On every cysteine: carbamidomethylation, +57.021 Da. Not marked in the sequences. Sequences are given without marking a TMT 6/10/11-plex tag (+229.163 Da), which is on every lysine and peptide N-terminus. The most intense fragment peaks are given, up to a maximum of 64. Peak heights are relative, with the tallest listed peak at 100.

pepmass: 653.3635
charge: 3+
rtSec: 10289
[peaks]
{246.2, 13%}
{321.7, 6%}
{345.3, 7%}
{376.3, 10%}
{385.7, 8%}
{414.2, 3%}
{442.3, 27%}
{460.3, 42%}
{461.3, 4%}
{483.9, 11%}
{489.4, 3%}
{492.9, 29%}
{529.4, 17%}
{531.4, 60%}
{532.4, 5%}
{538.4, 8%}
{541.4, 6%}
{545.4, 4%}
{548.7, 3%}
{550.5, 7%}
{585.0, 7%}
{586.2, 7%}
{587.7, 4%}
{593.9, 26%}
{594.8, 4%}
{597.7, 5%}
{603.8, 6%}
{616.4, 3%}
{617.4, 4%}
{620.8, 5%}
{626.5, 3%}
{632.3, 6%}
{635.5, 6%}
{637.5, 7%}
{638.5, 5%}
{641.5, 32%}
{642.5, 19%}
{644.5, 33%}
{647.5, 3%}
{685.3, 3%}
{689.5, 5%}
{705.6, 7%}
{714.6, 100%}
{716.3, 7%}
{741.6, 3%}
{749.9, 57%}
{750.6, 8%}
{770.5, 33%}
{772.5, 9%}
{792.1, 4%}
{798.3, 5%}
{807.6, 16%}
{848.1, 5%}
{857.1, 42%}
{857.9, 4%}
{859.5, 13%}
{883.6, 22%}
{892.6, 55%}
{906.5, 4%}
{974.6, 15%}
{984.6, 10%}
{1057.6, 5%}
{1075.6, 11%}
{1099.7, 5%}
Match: N[Deamidated]ALLQLTDSQIADVAR (confidence 95%)
Calculated monoisotopic mass: 1957.0683 Da | Cleavages seen: 11 of 15 | From protein: U5 small nuclear ribonucleoprotein 200 kDa helicase (SNRNP200, O75643) | Measured neutral mass: 1957.069 Da
Peak annotations: 246.2: y2 +AR | 460.3: y4 +DV | 531.4: y5 +A | 644.5: y6 +I | 772.5: y7 +Q | 859.5: y8 +S | 974.6: y9 +D | 1075.6: y10 +T | 538.4: y10^2 | 529.4: b3 +N[Deamidated]AL | 770.5: b5 +LQ | 883.6: b6 +L | 984.6: b7 +T | 492.9: b7^2 | 1099.7: b8 +D | 550.5: b8^2 | 593.9: b9^2 +S | 714.6: b11^2 +QI | 749.9: b12^2 +A | 857.1: b14^2 +DV | 892.6: b15^2 +A | 1057.6: y10-H2O | 541.4: b8-H2O^2 | 442.3: y4-H2O or b6^2 | 807.6: y15^2 or b13^2 | 461.3: y4 iso1 | 532.4: y5 iso1

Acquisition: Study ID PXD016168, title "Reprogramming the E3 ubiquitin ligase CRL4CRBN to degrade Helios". Taxon: Homo sapiens. Sample conditions: run type: fraction series; strain: Jurkat; material: cells; health: T-cell acute lymphoblastic leukemia cell line; time: 4 hours; tmt channels: vehicle (DMSO) x3, ALV1 1 µM, ALV2 1 µM; fraction: 17. Digestion of the proteins employed trypsin. Instrument used: Orbitrap Fusion Lumos. Fragmentation used: CID. Expect fragment mass errors of up to 0.5 m/z.